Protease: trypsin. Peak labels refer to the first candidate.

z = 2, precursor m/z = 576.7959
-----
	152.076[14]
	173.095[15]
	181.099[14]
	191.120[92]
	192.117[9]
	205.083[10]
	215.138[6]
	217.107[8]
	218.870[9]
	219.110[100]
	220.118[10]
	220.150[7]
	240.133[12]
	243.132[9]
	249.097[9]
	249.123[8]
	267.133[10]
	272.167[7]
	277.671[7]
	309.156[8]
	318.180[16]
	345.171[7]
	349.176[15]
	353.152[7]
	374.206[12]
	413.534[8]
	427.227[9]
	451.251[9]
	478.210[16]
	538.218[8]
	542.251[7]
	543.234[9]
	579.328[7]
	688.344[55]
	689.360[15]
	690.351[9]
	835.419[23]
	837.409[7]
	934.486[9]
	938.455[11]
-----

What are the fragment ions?
y3 at 349.176, y4 at 478.210, y6 at 688.344, y7 at 835.419, y8 at 934.486, b2 at 219.110, b3 at 318.180, a2 at 191.120, int. IE-CO at 215.138, int. IE at 243.132

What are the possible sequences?
AFVFPIESDK
Certainty: 0.99

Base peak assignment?
The identity of the m/z 219.110 peak is b2: the first 2 residues (AF), charge 1+.

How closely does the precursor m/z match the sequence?
The expected m/z is 576.8004, making the error -7.8 ppm.